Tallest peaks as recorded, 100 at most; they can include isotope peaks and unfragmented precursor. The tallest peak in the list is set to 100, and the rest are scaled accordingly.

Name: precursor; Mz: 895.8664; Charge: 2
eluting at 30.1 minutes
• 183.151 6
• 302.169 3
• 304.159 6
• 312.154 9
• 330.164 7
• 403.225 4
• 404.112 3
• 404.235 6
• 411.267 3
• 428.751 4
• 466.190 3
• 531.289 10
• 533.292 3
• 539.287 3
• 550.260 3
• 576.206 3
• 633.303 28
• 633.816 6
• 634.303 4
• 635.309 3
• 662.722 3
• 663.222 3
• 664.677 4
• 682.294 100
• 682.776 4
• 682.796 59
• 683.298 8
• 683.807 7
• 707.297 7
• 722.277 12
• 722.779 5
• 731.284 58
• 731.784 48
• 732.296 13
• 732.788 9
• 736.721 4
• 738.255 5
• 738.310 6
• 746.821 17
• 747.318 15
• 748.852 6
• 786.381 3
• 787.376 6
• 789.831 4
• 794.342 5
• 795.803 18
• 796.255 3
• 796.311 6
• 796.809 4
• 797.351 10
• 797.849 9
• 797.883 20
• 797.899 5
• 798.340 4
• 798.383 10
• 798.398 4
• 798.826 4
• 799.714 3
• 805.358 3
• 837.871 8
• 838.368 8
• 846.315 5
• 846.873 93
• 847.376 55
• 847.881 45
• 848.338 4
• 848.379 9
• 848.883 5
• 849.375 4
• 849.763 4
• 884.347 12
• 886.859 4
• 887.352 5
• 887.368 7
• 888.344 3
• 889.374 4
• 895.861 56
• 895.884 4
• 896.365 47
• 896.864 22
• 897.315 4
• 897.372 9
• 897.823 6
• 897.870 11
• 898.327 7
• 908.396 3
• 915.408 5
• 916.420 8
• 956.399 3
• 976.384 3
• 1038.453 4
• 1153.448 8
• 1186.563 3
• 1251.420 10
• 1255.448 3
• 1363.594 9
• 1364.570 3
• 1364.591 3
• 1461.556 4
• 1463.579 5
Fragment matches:
304.159,y2 +ER
403.225,y3 +V
531.289,y4 +Q
884.347,y7 +S[Phospho]GE
1251.420,y10 +S[Phospho]AE
1461.556,y12 +PI
731.284,y12++
795.803,y13++ +E
330.164,b3 +VTE
707.297,b6 +PIS[Phospho]
915.408,y8-H3PO4
1153.448,y10-H3PO4
1363.594,y12-H3PO4
682.294,y12-H3PO4++
722.277,y12-H2O++
746.821,y13-H3PO4++
312.154,b3-H2O
889.374,b8-H2O
976.384,b9-H3PO4
302.169,a3
846.873,parent-H3PO4++
886.859,parent-H2O++
895.861,parent++
682.796,y12-H3PO4++ iso1
683.298,y12-H3PO4++ iso2
722.779,y12-H2O++ iso1
731.784,y12++ iso1
747.318,y13-H3PO4++ iso1
796.311,y13++ iso1
796.809,y13++ iso2
847.376,parent-H3PO4++ iso1
847.881,parent-H3PO4++ iso2
848.379,parent-H3PO4++ iso3
887.368,parent-H2O++ iso1
896.365,parent++ iso1
896.864,parent++ iso2
897.372,parent++ iso3
1364.591,y12-H3PO4 iso1
Call: VTEPIS[Phospho]AES[Phospho]GEQVER
Assignment confidence: near certain
Modified residues: phosphorylation on S6 and phosphorylation on S9
Molecular formula: C67H113N19O34P2
Monoisotopic mass: 1789.7173 Da
Mass error: +0.6 ppm
Bond coverage: 8 of 14
Source protein: Apolipoprotein L1 (APOL1, O14791)
Residues: 306-320
Species: Homo sapiens
Precursor neutral mass: 1789.718 Da

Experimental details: The specimen is from Homo sapiens. Protease: trypsin. Instrument: autoflex.